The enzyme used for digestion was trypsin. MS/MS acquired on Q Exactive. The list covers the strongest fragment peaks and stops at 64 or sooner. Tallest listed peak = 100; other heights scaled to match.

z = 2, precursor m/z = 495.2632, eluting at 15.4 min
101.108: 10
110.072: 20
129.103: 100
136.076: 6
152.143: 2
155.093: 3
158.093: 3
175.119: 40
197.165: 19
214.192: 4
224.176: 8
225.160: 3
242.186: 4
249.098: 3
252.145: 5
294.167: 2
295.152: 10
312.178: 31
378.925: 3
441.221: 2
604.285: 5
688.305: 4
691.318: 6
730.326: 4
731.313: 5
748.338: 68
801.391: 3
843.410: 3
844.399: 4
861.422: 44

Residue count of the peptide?
8 residues.

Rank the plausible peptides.
1. KLGSYEHR [almost certain, 99%]

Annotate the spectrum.
101.108	a1
110.072	imm(H)
136.076	imm(Y)
158.093	y1-NH3
175.119	y1
214.192	a2
224.176	b2-H2O
225.160	b2-NH3
242.186	b2
294.167	y2-H2O
295.152	y2-NH3
312.178	y2
441.221	y3
604.285	y4
691.318	y5
730.326	y6-H2O
731.313	y6-NH3
748.338	y6
843.410	y7-H2O
844.399	y7-NH3
861.422	y7

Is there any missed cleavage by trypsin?
1 skipped, after K1.